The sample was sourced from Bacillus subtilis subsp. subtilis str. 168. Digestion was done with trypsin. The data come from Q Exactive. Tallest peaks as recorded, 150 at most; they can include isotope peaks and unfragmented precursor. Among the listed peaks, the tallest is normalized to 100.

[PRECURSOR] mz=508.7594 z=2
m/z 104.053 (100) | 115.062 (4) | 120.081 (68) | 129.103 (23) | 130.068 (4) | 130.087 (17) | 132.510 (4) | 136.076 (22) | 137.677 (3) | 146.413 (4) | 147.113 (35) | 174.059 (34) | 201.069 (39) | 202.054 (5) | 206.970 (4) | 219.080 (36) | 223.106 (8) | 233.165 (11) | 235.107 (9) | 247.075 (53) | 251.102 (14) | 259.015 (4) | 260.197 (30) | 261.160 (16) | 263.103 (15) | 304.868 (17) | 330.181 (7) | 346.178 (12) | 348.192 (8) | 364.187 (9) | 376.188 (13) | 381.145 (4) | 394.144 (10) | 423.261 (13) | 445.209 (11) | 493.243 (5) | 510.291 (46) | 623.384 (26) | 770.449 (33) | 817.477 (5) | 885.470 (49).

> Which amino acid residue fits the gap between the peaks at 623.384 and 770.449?
The peaks are 147.065 apart, matching phenylalanine (F) with residue mass 147.068.

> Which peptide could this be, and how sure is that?
MDFLSYLK
Probability: 0.99

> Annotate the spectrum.
104.053 is immonium M, 120.081 is immonium F, 129.103 is y1-H2O, 130.087 is y1-NH3, 136.076 is immonium Y, 147.113 is y1, 219.080 is a2, 223.106 is SY-CO internal, 233.165 is FL-CO internal, 235.107 is DF-CO internal, 247.075 is b2, 251.102 is SY internal, 260.197 is y2, 261.160 is FL internal, 263.103 is DF internal, 330.181 is FLS-H2O internal, 346.178 is LSY-H2O internal, 348.192 is FLS internal, 364.187 is LSY internal, 376.188 is DFL internal, 394.144 is b3, 423.261 is y3, 623.384 is y5, 770.449 is y6, 885.470 is y7

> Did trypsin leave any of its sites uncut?
No, none.

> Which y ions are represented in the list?
y1, y2, y3, y5, y6 and y7.

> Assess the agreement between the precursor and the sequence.
The deviation from the calculated m/z of 508.7597 is -0.6 ppm.